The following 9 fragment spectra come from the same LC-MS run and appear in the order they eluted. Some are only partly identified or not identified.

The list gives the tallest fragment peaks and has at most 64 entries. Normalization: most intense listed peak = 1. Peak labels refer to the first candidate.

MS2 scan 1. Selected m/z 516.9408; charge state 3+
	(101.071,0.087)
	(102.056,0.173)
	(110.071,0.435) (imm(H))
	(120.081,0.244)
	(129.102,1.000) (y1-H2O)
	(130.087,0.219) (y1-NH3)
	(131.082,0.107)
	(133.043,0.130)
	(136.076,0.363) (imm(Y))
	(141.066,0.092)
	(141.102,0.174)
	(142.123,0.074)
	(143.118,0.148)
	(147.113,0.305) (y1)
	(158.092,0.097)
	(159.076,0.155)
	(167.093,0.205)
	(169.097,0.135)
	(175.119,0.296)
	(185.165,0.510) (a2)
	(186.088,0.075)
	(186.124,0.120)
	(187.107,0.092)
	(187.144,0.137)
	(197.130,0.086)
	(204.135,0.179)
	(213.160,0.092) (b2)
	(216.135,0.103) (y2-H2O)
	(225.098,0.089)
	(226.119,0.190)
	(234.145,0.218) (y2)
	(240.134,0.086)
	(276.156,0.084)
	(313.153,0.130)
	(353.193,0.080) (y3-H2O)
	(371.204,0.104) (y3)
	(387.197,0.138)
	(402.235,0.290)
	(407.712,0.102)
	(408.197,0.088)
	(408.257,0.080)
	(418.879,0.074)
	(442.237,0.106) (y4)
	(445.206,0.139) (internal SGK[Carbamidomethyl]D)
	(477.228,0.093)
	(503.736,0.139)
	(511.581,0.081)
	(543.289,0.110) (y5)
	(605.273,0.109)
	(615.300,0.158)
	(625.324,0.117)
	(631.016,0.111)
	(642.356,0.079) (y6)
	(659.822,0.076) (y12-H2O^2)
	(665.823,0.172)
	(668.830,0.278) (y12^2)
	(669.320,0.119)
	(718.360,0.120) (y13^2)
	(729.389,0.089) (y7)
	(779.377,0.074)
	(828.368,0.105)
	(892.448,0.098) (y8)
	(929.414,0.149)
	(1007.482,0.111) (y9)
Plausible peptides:
- IVSGK[Carbamidomethyl]DYSVTAHSK, probability 0.65
- IVSGKD[Carbamidomethyl]YSVTAHSK, probability 0.10

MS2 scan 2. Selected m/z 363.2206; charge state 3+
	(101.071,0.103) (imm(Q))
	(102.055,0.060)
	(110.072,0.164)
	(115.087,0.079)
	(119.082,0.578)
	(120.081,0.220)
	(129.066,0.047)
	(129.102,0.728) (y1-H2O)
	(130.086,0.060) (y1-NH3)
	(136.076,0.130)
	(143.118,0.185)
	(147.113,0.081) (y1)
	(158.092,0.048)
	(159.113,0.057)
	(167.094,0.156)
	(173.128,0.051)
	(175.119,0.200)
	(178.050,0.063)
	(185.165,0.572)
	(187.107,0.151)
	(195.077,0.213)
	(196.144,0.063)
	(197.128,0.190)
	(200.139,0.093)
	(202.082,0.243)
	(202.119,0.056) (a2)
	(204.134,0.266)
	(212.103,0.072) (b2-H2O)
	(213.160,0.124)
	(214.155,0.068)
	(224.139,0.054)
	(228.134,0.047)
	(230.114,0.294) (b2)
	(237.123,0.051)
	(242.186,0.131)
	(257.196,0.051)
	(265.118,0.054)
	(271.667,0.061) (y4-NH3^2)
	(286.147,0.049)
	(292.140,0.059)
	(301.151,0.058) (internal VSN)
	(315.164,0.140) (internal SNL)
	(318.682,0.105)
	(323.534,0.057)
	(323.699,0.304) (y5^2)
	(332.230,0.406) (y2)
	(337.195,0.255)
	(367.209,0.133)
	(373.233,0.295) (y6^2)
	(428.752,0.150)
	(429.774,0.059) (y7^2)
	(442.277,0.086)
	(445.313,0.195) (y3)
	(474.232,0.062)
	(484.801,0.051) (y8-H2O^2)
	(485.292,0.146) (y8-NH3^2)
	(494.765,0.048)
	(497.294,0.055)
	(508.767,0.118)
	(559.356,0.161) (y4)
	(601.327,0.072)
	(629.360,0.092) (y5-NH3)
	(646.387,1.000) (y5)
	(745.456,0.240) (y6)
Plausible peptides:
- TQLVSNLK[Carbamidomethyl]K, probability 0.70

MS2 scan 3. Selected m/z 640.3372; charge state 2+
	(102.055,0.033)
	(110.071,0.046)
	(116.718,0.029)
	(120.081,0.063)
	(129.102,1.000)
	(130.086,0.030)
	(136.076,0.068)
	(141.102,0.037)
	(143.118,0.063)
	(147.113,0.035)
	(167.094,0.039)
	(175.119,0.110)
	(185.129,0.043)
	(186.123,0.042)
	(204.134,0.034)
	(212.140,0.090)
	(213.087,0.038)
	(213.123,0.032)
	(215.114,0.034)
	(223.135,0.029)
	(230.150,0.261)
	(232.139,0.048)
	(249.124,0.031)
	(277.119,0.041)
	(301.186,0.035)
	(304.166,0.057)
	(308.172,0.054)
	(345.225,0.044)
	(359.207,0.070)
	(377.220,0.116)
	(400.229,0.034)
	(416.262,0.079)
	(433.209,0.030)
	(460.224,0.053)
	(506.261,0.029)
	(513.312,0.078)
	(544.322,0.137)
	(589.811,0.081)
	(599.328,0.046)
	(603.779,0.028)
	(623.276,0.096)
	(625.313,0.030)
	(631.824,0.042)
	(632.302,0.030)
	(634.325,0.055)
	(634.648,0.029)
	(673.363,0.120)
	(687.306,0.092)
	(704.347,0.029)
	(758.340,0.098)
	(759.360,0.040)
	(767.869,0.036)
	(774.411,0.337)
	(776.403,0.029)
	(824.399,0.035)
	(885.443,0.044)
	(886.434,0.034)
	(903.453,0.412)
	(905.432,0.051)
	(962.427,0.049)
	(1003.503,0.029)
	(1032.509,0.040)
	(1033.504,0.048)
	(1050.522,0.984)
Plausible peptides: no peptide assigned

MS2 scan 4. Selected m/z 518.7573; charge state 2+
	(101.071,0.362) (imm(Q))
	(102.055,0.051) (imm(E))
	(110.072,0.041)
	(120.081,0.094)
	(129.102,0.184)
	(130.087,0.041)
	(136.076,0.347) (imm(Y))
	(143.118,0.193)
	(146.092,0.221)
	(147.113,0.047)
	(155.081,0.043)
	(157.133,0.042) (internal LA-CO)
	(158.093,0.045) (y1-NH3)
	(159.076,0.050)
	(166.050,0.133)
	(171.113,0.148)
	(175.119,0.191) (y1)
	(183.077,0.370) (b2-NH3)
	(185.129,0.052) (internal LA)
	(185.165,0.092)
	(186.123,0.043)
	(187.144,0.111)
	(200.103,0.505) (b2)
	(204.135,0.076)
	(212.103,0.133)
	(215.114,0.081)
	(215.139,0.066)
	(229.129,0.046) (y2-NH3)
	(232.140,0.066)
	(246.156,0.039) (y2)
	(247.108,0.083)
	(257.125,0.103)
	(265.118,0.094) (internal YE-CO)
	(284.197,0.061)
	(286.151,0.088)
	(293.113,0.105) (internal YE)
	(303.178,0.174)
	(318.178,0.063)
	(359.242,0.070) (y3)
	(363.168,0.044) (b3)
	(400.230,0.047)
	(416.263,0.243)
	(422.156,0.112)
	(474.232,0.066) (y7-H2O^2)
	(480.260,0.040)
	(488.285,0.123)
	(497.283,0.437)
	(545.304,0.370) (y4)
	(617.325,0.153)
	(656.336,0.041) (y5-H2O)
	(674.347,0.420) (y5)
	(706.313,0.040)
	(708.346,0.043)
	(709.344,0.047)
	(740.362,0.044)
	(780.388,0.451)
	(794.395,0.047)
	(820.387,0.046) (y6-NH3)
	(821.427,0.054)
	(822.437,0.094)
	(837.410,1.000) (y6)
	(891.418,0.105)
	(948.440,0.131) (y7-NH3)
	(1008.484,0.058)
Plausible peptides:
- AQYEE[Carbamidomethyl]LAR, probability 0.25
- AQYE[Carbamidomethyl]ELAR, probability 0.15

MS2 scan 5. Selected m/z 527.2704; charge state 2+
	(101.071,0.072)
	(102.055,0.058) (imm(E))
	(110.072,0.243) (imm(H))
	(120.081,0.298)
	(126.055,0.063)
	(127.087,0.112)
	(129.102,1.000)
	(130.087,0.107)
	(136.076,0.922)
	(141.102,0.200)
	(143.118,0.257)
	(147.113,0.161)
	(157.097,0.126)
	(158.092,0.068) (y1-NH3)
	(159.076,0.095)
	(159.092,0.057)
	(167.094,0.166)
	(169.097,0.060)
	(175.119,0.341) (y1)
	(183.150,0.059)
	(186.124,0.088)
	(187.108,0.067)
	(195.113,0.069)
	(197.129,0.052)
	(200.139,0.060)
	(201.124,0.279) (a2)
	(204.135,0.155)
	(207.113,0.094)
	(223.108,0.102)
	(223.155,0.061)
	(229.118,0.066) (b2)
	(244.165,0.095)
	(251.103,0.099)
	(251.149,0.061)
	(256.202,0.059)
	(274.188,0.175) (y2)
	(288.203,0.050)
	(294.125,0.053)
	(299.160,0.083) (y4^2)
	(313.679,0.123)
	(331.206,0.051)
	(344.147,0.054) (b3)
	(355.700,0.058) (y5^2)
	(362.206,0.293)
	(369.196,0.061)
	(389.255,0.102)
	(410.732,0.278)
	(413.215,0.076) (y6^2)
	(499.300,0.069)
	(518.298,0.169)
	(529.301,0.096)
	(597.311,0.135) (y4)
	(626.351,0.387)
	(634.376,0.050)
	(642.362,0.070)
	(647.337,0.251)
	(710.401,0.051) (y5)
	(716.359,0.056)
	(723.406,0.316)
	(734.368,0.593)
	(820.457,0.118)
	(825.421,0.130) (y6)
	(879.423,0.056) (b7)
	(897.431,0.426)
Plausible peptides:
- DIDIH[Carbamidomethyl]EVR, probability 0.35
- DIDIHE[Carbamidomethyl]VR, probability 0.20

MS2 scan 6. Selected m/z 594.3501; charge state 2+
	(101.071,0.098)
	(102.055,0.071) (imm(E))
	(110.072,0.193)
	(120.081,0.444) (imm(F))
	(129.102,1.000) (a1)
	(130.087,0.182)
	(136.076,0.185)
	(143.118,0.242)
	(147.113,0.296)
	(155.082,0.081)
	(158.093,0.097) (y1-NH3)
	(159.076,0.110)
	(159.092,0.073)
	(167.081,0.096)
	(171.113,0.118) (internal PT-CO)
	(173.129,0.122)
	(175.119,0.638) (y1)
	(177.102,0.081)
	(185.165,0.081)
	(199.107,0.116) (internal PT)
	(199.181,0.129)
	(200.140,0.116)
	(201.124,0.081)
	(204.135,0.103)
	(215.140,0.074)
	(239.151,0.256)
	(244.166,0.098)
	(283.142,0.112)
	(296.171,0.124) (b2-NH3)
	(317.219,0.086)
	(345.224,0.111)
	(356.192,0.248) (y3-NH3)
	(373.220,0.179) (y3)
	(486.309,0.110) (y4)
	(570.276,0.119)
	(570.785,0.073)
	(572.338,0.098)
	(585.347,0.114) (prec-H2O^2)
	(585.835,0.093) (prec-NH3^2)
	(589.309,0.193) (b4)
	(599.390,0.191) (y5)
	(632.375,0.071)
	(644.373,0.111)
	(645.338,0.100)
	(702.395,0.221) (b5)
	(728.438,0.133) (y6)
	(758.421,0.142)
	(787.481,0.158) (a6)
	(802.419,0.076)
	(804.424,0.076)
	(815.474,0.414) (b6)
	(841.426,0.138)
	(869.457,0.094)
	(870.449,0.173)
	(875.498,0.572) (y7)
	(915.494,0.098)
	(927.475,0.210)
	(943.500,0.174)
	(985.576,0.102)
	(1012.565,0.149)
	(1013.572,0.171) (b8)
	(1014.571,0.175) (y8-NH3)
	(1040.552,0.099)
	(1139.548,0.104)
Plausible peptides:
- [Carbamidomethyl]-VRFEILPTR, probability 0.70

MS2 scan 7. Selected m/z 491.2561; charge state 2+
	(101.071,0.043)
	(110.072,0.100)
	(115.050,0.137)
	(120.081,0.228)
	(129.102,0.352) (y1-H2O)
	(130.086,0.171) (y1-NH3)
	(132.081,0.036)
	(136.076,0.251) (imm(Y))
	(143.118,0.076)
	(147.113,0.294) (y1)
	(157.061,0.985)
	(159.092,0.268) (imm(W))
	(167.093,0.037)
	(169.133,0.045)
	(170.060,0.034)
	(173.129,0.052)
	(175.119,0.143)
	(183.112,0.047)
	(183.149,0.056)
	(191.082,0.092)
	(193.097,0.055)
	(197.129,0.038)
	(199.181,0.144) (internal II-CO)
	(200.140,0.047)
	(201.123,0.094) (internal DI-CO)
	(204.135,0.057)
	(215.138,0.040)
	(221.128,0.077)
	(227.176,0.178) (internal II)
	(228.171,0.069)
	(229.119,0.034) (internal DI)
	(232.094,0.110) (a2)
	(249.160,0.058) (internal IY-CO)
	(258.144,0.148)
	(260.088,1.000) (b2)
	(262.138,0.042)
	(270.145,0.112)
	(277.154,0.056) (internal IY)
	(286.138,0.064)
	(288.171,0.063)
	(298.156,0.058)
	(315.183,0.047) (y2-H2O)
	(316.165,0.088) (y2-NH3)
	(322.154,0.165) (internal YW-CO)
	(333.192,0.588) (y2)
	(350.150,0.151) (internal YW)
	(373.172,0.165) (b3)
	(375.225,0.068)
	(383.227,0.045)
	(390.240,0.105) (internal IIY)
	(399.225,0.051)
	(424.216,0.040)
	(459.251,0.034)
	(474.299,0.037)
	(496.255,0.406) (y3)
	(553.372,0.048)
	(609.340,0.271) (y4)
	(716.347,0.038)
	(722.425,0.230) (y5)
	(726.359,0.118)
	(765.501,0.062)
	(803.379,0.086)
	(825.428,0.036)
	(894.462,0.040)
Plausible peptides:
- [Carbamidomethyl]-SDIIYWK, probability 0.40
- SD[Carbamidomethyl]IIYWK, probability 0.30

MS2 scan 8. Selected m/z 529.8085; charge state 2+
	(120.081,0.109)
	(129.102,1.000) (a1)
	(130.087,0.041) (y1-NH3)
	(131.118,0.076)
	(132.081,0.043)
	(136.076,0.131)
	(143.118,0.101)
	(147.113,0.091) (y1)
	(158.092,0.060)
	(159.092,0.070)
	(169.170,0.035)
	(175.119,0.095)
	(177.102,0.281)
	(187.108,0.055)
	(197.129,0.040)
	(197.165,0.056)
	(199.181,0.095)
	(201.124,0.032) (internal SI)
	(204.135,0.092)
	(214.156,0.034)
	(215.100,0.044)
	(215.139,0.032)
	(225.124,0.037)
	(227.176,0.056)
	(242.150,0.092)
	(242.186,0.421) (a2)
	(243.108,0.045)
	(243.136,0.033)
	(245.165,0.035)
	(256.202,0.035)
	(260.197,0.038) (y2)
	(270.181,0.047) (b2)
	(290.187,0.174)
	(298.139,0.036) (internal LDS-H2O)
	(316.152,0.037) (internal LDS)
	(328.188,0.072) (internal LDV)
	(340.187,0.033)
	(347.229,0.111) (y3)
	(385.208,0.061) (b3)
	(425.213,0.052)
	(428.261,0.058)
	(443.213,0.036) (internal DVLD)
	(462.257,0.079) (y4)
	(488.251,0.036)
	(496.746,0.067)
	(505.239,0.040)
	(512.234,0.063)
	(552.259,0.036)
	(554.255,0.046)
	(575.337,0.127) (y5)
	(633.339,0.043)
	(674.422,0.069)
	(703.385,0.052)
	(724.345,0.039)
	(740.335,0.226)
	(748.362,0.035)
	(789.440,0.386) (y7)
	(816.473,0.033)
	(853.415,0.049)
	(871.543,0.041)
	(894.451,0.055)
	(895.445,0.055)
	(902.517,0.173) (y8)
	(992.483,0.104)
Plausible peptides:
- [Carbamidomethyl]-VLDVLDSIK, probability 0.85
Modified residues: carbamidomethylation on the N-terminus; Calculated monoisotopic mass: 1057.6019 Da; Explained intensity: 47%; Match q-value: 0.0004; Order not fixed by the main ion series: none

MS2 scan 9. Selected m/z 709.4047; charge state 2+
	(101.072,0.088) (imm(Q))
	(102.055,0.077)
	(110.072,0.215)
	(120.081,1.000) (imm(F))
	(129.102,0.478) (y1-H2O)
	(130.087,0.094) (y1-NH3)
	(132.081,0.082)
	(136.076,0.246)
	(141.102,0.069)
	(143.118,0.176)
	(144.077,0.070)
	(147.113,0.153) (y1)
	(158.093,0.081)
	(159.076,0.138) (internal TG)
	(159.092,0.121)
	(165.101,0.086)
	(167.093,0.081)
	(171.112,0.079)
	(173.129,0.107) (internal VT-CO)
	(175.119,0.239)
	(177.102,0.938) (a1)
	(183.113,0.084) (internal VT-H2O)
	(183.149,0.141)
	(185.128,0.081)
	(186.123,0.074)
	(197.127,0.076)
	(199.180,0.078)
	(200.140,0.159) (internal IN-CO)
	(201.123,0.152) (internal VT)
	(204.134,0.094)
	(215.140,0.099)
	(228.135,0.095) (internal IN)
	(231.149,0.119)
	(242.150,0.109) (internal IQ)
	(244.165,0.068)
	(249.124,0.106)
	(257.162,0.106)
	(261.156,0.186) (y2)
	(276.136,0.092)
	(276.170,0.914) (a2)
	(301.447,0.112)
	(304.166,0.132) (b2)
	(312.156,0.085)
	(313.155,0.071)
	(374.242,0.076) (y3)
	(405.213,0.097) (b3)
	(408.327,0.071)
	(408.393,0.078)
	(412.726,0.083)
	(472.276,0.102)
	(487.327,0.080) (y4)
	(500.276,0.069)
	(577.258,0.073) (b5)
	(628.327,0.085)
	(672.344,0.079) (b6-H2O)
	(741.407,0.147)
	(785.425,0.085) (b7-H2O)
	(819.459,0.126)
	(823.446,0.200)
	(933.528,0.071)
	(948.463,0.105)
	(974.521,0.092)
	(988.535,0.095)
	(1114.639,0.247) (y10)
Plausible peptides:
- [Carbamidomethyl]-FVTGDIIQIINK, probability 0.70

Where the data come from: Taxon: Equus caballus. The study examines how the proteome and transcriptome of the equine embryo change during maternal recognition of pregnancy. Embryos were collected by uterine flushing from mares on days 10 to 13 after ovulation, and proteins were compared mainly between small (≤5 mm) and large (≥7 mm) embryos. Embryo samples concentrated on 10K Amicon filters, short SDS-PAGE, in-gel reduction, alkylation, LysC and trypsin digestion; nano-LC on a 50 cm C18 EasySpray column coupled to a Q Exactive HF-X, data-dependent acquisition, MaxQuant analysis. Experimental condition: material: embryo (conceptus). Peptides were produced with trypsin as the protease. These are HCD spectra.